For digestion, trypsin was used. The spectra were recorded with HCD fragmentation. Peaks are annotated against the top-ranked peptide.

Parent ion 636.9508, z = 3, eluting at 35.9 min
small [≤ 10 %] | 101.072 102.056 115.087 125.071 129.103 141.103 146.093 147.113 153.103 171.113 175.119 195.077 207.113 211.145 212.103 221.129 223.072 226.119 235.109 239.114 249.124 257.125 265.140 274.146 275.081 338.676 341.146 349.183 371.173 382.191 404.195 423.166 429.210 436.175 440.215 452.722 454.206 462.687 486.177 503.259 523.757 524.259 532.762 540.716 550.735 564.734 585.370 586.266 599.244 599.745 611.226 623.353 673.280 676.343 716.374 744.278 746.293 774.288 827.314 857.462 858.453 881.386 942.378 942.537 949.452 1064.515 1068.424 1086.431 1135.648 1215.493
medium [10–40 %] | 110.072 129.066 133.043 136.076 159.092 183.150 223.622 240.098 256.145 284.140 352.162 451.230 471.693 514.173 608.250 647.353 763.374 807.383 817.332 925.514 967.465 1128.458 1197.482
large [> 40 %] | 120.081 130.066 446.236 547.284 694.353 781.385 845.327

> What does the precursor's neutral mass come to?
(m/z − 1.00728) × 3 = 1907.831 Da.

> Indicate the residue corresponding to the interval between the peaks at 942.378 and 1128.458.
The spacing comes out at 186.080. That corresponds to tryptophan (W), residue mass 186.079.

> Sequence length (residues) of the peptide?
Length: 16 residues.

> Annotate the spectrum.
[(110.07, "Imm-H"), (120.08, "Imm-F"), (133.04, "Imm-C(cam)"), (136.08, "Imm-Y"), (159.09, "Imm-W"), (175.12, "y1"), (207.11, "internal YA-CO"), (221.13, "internal FT-CO"), (223.62, "y4++"), (235.11, "internal YA"), (249.12, "internal FT"), (256.15, "internal PW-CO"), (265.14, "y5-H2O++"), (274.15, "y5++"), (284.14, "internal PW"), (338.68, "y6-H2O++"), (349.18, "y3"), (371.17, "internal PWS"), (382.19, "y7-H2O++"), (423.17, "b7++"), (429.21, "y4-NH3"), (446.24, "y4"), (462.69, "b8-H2O++"), (471.69, "b8++"), (486.18, "a4"), (514.17, "b4"), (523.76, "y9-H2O++"), (532.76, "y9++"), (547.28, "y5"), (564.73, "b9++"), (599.24, "b10-H2O++"), (608.25, "b10++"), (611.23, "b5"), (676.34, "y6-H2O"), (694.35, "y6"), (746.29, "a6"), (763.37, "y7-H2O"), (774.29, "b6"), (781.39, "y7"), (817.33, "a7"), (827.31, "b7-H2O"), (845.33, "b7"), (942.38, "b8"), (949.45, "y8-H2O"), (967.47, "y8"), (1064.52, "y9"), (1128.46, "b9"), (1197.48, "b10-H2O"), (1215.49, "b10")]

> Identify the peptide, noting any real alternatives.
TC(cam)DHPYAPWSFTPSSR
Confidence in the match: firm
Runners-up: none found

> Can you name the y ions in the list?
y1, y3, y4, y5, y6, y7, y8 and y9.

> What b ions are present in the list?
b4, b5, b6, b7, b8, b9 and b10.

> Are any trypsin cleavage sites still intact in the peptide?
No missed cleavages.

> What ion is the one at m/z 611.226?
At m/z 611.226 the ion is b5, which denotes the first 5 residues (TCDHP), charge 1+.